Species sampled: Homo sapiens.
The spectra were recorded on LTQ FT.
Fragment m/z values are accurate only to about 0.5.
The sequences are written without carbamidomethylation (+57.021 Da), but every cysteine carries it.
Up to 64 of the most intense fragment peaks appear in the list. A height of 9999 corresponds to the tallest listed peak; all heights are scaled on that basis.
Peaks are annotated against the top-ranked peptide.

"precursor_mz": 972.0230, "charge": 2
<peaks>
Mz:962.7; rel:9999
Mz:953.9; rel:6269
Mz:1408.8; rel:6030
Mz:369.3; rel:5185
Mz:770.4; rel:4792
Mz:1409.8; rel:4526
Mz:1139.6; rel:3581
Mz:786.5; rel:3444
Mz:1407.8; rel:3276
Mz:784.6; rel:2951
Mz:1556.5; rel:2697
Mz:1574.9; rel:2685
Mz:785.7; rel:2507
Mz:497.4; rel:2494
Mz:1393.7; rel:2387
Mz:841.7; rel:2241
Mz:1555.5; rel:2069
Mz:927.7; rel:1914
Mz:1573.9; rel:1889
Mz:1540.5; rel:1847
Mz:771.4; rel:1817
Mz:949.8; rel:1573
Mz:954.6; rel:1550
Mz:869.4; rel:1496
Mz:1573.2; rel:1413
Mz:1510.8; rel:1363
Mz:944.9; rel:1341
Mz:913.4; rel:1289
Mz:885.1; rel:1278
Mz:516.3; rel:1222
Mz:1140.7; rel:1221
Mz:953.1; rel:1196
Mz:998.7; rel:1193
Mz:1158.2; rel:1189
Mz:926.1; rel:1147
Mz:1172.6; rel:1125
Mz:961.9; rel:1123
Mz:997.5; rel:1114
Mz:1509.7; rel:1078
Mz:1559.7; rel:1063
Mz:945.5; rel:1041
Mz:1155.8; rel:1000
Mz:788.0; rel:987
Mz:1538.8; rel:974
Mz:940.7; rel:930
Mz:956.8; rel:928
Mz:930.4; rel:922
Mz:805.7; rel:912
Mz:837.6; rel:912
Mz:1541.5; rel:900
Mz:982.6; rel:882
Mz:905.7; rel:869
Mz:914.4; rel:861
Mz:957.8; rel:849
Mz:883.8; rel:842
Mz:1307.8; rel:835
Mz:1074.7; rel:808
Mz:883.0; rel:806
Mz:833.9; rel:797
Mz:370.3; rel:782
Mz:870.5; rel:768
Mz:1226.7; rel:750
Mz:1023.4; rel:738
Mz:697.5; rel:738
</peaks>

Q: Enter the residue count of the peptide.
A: 17 amino acid residues.

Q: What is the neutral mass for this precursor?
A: 1942.031 Da, found by subtracting 1.00728 from the m/z and multiplying the difference by 2.

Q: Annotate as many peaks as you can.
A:
parent-H2O++	962.7
y(3)	369.3
y(6)	770.4
y(12)	1409.8
b(14)	1574.9
y(4)	497.4
y(6) isotope	771.4
y(7)	869.4
y(13)	1510.8
b(5)-H2O	516.3
b(11)-H2O	1155.8
y(8)	982.6
b(10)	1074.7
y(3) isotope	370.3
y(7) isotope	870.5

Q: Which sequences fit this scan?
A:
1) FLATTP(+15.99)NSLLVSWQPPR 98%

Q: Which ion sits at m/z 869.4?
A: The peak at m/z 869.4 belongs to y(7), i.e. the last 7 residues (VSWQPPR), charge 1+.

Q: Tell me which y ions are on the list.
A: y3, y4, y6, y7, y8, y12 and y13.

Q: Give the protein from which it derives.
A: Fibronectin (FN1, P02751), residues 2002 to 2018.